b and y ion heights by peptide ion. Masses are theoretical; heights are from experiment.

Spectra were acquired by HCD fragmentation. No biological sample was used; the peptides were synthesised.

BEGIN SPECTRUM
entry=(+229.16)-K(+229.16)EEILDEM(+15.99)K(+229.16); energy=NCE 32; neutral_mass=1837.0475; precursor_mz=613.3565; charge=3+
peak_mz;Abund [%];Annotation
294.218;5;b1²⁺
358.739;20;b2²⁺
376.276;17;y1
384.194;1;y4²⁺
423.260;73;b3²⁺
440.736;1;y5²⁺
479.802;48;b4²⁺
523.311;8;y2
536.344;43;b5²⁺
593.858;100;b6²⁺
652.354;16;y3
658.379;30;b7²⁺
716.471;1;b2
731.897;4;b8²⁺
767.381;13;y4
845.513;5;b3
880.465;7;y5
958.597;5;b4
993.549;3;y6
1071.681;2;b5
1122.591;1;y7
1186.708;5;b6
1251.634;1;y8
1315.751;2;b7
1462.786;1;b8
END SPECTRUM

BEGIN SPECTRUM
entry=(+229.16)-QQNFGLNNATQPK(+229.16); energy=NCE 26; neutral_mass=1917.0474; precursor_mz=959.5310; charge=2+
peak_mz;Abund [%];Annotation
358.229;15;b1
376.276;7;y1
473.328;100;y2
486.287;10;b2
600.330;10;b3
601.387;8;y3
702.435;7;y4
747.399;7;b4
773.472;4;y5
804.420;4;b5
887.515;4;y6
917.504;5;b6
1001.558;4;y7
1031.547;2;b7
1145.590;3;b8
1171.663;3;y9
1216.627;2;b9
1317.675;2;b10
1445.733;4;b11
END SPECTRUM

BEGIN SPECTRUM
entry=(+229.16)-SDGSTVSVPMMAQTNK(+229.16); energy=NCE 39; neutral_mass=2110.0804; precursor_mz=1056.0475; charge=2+
peak_mz;Abund [%];Annotation
317.202;23;b1
376.276;48;y1
432.229;88;b2
489.251;17;b3
490.319;39;y2
576.283;33;b4
591.366;46;y3
677.330;62;b5
719.425;24;y4
776.399;49;b6
790.462;21;y5
863.431;100;b7
921.503;15;y6
962.499;39;b8
1052.543;4;y7
1059.552;3;b9
1149.596;49;y8
1190.592;4;b10
1335.696;6;y10
END SPECTRUM

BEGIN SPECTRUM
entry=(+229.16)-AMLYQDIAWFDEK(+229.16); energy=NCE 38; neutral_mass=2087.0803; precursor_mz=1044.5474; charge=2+
peak_mz;Abund [%];Annotation
301.207;70;b1
376.276;48;y1
432.248;100;b2
505.318;85;y2
545.332;74;b3
620.345;27;y3
708.395;32;b4
767.414;30;y4
836.454;16;b5
951.481;73;b6
953.493;24;y5
1024.530;23;y6
1064.565;20;b7
1135.602;25;b8
1137.614;14;y7
1252.641;7;y8
1321.681;4;b9
1380.700;4;y9
1468.750;1;b10
1543.763;4;y10
1583.777;3;b11
1656.847;1;y11
1787.888;1;y12
END SPECTRUM

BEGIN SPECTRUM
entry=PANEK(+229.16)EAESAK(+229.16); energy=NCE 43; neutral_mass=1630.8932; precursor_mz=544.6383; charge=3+
peak_mz;Abund [%];Annotation
169.097;65;b2
283.140;32;b3
376.276;69;y1
385.224;18;b5²⁺
412.183;9;b4
447.313;45;y2
449.745;6;b6²⁺
534.345;100;y3
610.866;31;y7²⁺
663.387;63;y4
675.387;24;y8²⁺
732.409;52;y9²⁺
734.425;48;y5
767.927;44;y10²⁺
863.467;21;y6
END SPECTRUM

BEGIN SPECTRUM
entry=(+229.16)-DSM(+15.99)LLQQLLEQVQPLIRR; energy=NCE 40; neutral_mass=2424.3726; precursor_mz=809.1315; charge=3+
peak_mz;Abund [%];Annotation
175.119;100;y1
222.656;2;y3²⁺
327.724;30;y5²⁺
331.220;7;y2
345.197;37;b1
391.753;6;y6²⁺
432.229;20;b2
441.288;6;y7²⁺
444.304;3;y3
505.317;32;y8²⁺
557.388;2;y4
569.838;10;y9²⁺
579.265;35;b3
626.380;13;y10²⁺
654.441;24;y5
682.922;5;y11²⁺
692.349;48;b4
746.952;4;y12²⁺
805.433;28;b5
810.981;5;y13²⁺
867.523;6;y14²⁺
881.568;7;y7
924.065;6;y15²⁺
933.491;12;b6
1009.627;22;y8
1061.550;8;b7
1138.669;8;y9
1174.634;3;b8
1251.753;5;y10
1364.837;2;y11
END SPECTRUM